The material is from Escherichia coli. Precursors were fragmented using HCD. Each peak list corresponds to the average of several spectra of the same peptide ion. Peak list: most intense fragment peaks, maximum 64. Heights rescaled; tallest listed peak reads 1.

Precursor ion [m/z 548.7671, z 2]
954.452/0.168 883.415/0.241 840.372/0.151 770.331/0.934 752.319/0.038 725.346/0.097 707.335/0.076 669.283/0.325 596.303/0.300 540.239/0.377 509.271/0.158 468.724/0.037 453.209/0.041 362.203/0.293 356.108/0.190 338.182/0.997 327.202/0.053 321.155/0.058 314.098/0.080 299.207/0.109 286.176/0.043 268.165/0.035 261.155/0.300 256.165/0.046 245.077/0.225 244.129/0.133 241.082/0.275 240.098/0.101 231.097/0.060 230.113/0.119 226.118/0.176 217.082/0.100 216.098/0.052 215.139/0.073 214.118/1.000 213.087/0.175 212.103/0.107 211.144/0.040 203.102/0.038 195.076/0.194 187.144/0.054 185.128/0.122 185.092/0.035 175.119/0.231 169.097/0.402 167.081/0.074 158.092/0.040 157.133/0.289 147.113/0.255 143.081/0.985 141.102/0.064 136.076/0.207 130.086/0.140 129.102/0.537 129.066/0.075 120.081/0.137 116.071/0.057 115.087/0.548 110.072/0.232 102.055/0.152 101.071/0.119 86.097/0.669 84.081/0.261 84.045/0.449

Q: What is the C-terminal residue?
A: R, arginine.

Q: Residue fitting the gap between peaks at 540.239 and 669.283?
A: The distance between the peaks is 129.044, which fits the residue mass of glutamate (E), 129.043.

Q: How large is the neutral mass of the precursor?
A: 1095.520 Da, which is the difference m/z − 1.00728 multiplied by 2.

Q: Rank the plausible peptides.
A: {"AAALTESDYR": "confident"}

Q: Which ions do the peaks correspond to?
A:
  84.045 immonium E-H2O
  86.097 immonium L/I
  102.055 immonium E
  115.087 a_2
  136.076 immonium Y
  143.081 b_2
  157.133 internal AL-CO
  158.092 y_1-NH3
  175.119 y_1
  185.128 internal AL
  187.144 internal LT-CO
  203.102 internal TE-CO
  213.087 internal TE-H2O
  214.118 b_3
  215.139 internal LT
  217.082 internal ES
  231.097 internal TE
  256.165 internal AAL
  268.165 internal ALT-H2O
  286.176 internal ALT
  299.207 a_4
  321.155 y_2-NH3
  327.202 b_4
  338.182 y_2
  453.209 y_3
  468.724 y_8-H2O++
  540.239 y_4
  669.283 y_5
  752.319 y_6-H2O
  770.331 y_6
  883.415 y_7
  954.452 y_8

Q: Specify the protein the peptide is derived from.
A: Protein SopB (sopB, P62558), residues 125 to 134.

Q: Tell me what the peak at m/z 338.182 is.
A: That peak, m/z 338.182, is y_2: the last 2 residues (YR), charge 1+.